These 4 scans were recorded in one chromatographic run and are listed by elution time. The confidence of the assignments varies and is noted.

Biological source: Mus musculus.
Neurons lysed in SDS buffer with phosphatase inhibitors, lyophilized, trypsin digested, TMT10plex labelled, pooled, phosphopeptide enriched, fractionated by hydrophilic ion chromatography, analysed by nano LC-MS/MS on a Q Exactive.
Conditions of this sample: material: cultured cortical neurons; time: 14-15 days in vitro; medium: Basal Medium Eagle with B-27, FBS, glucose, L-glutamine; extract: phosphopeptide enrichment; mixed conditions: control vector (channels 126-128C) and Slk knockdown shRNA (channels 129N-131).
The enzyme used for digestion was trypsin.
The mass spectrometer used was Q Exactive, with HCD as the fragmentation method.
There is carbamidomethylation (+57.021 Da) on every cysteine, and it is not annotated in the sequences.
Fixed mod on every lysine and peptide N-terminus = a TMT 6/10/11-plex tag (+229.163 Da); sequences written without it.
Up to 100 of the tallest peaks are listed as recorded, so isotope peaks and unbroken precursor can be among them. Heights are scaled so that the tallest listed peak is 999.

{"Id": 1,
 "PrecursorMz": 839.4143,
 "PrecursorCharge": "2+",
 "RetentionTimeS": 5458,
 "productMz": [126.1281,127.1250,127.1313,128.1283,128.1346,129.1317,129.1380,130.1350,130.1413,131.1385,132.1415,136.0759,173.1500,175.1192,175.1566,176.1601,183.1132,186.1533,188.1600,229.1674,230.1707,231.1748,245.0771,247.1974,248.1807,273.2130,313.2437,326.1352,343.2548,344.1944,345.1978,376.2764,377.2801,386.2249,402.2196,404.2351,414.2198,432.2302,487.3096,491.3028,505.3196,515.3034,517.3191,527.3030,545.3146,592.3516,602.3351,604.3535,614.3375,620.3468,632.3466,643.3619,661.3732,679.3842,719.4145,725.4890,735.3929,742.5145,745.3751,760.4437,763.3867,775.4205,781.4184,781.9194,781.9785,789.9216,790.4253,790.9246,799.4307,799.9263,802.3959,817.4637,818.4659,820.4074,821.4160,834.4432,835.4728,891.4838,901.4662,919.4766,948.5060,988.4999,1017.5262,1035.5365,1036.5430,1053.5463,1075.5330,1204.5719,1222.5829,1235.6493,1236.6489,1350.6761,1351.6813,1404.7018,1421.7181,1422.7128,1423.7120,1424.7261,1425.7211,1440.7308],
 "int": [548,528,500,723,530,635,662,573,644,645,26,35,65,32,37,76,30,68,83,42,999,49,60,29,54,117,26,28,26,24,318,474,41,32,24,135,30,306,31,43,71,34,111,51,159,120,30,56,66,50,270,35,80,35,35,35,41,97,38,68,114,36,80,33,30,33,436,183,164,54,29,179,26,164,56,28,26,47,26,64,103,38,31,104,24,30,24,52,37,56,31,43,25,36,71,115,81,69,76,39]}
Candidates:
* DSLSMGVS[+79.9663]SEK (confidence 0.75)
* DSLSMGVSS[+79.9663]EK (confidence 0.25)
The peaks do not settle the modification site.
Measured neutral mass: 1676.814 Da
Peak annotations (top candidate): 126.1281 -> tag reporter, 127.1250 -> tag reporter, 127.1313 -> tag reporter, 128.1283 -> tag reporter, 128.1346 -> tag reporter, 129.1317 -> tag reporter, 129.1380 -> tag reporter, 130.1350 -> tag reporter, 130.1413 -> tag reporter, 131.1385 -> tag reporter, 132.1415 -> tag reporter iso1, 230.1707 -> tag ion, 231.1748 -> tag ion iso1, 345.1978 -> b_1, 376.2764 -> y_1, 377.2801 -> y_1 iso1, 404.2351 -> a_2, 414.2198 -> b_2-H2O, 432.2302 -> b_2, 487.3096 -> y_2-H2O, 505.3196 -> y_2, 517.3191 -> a_3, 527.3030 -> b_3-H2O, 545.3146 -> b_3, 592.3516 -> y_3, 604.3535 -> a_4, 614.3375 -> b_4-H2O, 632.3466 -> b_4, 661.3732 -> y_4-H3PO4, 735.3929 -> a_5, 745.3751 -> b_5-H2O, 760.4437 -> y_5-H3PO4, 763.3867 -> b_5, 790.4253 -> precursor-H3PO4++, 790.9246 -> precursor-H3PO4++ iso1, 802.3959 -> b_6-H2O, 817.4637 -> y_6-H3PO4, 818.4659 -> y_6-H3PO4 iso1, 820.4074 -> b_6, 821.4160 -> b_6 iso1, 891.4838 -> a_7, 901.4662 -> b_7-H2O, 919.4766 -> b_7, 948.5060 -> y_7-H3PO4, 988.4999 -> b_8-H3PO4, 1035.5365 -> y_8-H3PO4, 1036.5430 -> y_8-H3PO4 iso1, 1075.5330 -> b_9-H3PO4, 1204.5719 -> b_10-H3PO4, 1235.6493 -> y_10-H3PO4, 1236.6489 -> y_10-H3PO4 iso1

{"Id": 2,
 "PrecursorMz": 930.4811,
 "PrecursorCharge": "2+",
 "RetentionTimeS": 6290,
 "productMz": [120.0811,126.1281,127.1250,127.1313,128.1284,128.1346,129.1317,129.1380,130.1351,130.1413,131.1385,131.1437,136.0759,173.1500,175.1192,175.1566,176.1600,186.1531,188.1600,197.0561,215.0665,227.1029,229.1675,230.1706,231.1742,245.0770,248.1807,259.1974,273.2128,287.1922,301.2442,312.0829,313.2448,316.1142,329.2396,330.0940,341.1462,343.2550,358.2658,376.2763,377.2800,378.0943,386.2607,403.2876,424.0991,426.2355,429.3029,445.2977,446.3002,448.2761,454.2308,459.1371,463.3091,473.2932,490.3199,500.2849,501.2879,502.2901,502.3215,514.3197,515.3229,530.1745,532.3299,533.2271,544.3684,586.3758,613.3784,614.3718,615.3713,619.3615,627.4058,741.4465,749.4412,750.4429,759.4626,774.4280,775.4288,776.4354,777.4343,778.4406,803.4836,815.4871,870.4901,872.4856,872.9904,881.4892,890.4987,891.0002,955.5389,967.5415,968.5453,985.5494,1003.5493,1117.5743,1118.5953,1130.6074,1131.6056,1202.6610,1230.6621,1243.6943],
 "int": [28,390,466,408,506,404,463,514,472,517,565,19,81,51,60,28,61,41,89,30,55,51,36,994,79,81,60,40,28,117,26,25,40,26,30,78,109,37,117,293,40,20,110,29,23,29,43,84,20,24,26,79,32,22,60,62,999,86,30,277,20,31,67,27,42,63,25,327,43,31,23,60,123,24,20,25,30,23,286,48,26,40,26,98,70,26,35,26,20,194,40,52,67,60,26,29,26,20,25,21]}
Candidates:
* GVDIYPENLS[+79.9663]SK (confidence 0.70)
* GVDIYPENLSS[+79.9663]K (confidence 0.25)
The peaks do not settle the modification site.
Measured neutral mass: 1858.948 Da
Peak annotations (top candidate): 126.1281 -> tag reporter, 127.1250 -> tag reporter, 127.1313 -> tag reporter, 128.1284 -> tag reporter, 128.1346 -> tag reporter, 129.1317 -> tag reporter, 129.1380 -> tag reporter, 130.1351 -> tag reporter, 130.1413 -> tag reporter, 131.1385 -> tag reporter, 131.1437 -> tag reporter, 136.0759 -> Imm-Y, 227.1029 -> int(PE), 230.1706 -> tag ion, 231.1742 -> tag ion iso1, 259.1974 -> a_1, 287.1922 -> b_1, 341.1462 -> int(PEN), 358.2658 -> a_2, 376.2763 -> y_1, 377.2800 -> y_1 iso1, 386.2607 -> b_2, 445.2977 -> y_2-H2O, 446.3002 -> y_2-H2O iso1, 454.2308 -> int(PENL), 463.3091 -> y_2, 473.2932 -> a_3, 501.2879 -> b_3, 502.2901 -> b_3 iso1, 532.3299 -> y_3-H3PO4, 586.3758 -> a_4, 614.3718 -> b_4, 615.3713 -> b_4 iso1, 749.4412 -> a_5, 750.4429 -> a_5 iso1, 759.4626 -> y_5-H3PO4, 777.4343 -> b_5, 778.4406 -> b_5 iso1, 881.4892 -> precursor-H3PO4++, 985.5494 -> y_7-H3PO4, 1117.5743 -> b_8, 1202.6610 -> a_9, 1230.6621 -> b_9

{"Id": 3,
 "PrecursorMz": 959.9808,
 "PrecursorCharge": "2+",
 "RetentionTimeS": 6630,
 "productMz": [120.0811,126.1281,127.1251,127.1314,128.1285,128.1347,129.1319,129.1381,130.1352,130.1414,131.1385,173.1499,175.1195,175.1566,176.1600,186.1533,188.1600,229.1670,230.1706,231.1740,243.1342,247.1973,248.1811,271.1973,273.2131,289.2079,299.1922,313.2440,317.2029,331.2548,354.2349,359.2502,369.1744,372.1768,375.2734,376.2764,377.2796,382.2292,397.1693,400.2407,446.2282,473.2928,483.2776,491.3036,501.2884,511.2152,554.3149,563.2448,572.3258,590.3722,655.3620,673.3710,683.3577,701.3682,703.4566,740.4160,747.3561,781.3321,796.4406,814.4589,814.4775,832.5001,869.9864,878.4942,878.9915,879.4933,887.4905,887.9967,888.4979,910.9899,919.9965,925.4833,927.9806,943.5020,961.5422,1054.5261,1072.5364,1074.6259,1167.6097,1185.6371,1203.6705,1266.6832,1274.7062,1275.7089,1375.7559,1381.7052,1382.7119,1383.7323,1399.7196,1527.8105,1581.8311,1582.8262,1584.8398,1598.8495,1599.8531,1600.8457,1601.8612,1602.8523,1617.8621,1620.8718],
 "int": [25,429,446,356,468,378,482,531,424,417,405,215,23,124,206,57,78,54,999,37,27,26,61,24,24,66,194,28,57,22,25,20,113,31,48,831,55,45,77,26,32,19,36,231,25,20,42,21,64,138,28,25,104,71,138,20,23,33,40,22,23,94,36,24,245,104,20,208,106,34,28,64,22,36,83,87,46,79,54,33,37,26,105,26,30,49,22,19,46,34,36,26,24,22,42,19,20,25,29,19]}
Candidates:
* S[+79.9663]M[+15.9949]TAELEELVDK (confidence 0.98)
Elemental formula: C73[13C]8H138N15[15N]2O31PS; Calculated mass: 1917.9412 Da; Measured neutral mass: 1917.947 Da
Peak annotations: 126.1281 -> tag reporter, 127.1251 -> tag reporter, 127.1314 -> tag reporter, 128.1285 -> tag reporter, 128.1347 -> tag reporter, 129.1319 -> tag reporter, 129.1381 -> tag reporter, 130.1352 -> tag reporter, 130.1414 -> tag reporter, 131.1385 -> tag reporter, 230.1706 -> tag ion, 231.1740 -> tag ion iso1, 359.2502 -> y_1-NH3, 369.1744 -> a_1, 372.1768 -> int(ELE), 376.2764 -> y_1, 377.2796 -> y_1 iso1, 397.1693 -> b_1, 446.2282 -> b_2-H3PO4, 473.2928 -> y_2-H2O, 491.3036 -> y_2, 590.3722 -> y_3, 703.4566 -> y_4, 747.3561 -> b_5-H3PO4, 781.3321 -> b_5-CH4SO, 832.5001 -> y_5, 910.9899 -> precursor-H3PO4++, 927.9806 -> precursor-CH4SO++, 1074.6259 -> y_7, 1203.6705 -> y_8, 1274.7062 -> y_9, 1275.7089 -> y_9 iso1, 1375.7559 -> y_10

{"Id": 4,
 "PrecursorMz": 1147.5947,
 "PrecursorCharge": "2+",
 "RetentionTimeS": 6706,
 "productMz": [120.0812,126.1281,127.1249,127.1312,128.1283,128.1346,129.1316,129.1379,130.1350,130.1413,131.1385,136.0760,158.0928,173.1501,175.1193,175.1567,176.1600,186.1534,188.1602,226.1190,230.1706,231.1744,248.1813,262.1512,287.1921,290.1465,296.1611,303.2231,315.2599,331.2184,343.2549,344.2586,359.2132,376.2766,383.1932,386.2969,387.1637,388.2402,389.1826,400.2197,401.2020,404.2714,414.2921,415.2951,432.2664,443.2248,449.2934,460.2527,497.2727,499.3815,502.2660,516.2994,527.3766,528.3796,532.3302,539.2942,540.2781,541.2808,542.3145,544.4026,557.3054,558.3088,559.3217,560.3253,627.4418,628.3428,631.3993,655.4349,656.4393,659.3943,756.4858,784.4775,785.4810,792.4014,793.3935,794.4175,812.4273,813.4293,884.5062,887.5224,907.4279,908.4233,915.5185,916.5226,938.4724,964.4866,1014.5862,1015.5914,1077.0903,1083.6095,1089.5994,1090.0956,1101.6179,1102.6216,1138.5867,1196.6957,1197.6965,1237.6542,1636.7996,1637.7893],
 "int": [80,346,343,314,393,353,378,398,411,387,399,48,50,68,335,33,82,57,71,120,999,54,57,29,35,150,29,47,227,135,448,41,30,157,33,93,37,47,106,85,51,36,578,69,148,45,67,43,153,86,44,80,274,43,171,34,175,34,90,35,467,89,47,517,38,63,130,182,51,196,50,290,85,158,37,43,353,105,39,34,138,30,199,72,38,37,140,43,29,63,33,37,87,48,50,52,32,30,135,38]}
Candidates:
* LAIQEMVSLTS[+79.9663]PSAPPTSR (confidence 0.95)
Elemental formula: C93[13C]4H166N24[15N]O34PS; Calculated mass: 2293.1592 Da; Measured neutral mass: 2293.175 Da
Peak annotations: 126.1281 -> tag reporter, 127.1249 -> tag reporter, 127.1312 -> tag reporter, 128.1283 -> tag reporter, 128.1346 -> tag reporter, 129.1316 -> tag reporter, 129.1379 -> tag reporter, 130.1350 -> tag reporter, 130.1413 -> tag reporter, 131.1385 -> tag reporter, 158.0928 -> y_1-NH3, 175.1193 -> y_1, 230.1706 -> tag ion, 231.1744 -> tag ion iso1, 262.1512 -> y_2, 296.1611 -> int(PPT), 315.2599 -> a_1, 343.2549 -> b_1, 344.2586 -> b_1 iso1, 383.1932 -> int(PPTS), 386.2969 -> a_2, 414.2921 -> b_2, 415.2951 -> b_2 iso1, 443.2248 -> y_4-NH3, 460.2527 -> y_4, 499.3815 -> a_3, 527.3766 -> b_3, 528.3796 -> b_3 iso1, 539.2942 -> y_5-H2O, 540.2781 -> y_5-NH3, 541.2808 -> y_5-NH3 iso1, 557.3054 -> y_5, 558.3088 -> y_5 iso1, 627.4418 -> a_4, 628.3428 -> y_6, 655.4349 -> b_4, 656.4393 -> b_4 iso1, 756.4858 -> a_5, 784.4775 -> b_5, 785.4810 -> b_5 iso1, 794.4175 -> y_8-H2O, 812.4273 -> y_8, 813.4293 -> y_8 iso1, 887.5224 -> a_6, 915.5185 -> b_6, 916.5226 -> b_6 iso1, 1014.5862 -> b_7, 1015.5914 -> b_7 iso1, 1083.6095 -> b_8-H2O, 1101.6179 -> b_8, 1102.6216 -> b_8 iso1, 1138.5867 -> precursor-H2O++, 1196.6957 -> b_9-H2O, 1197.6965 -> b_9-H2O iso1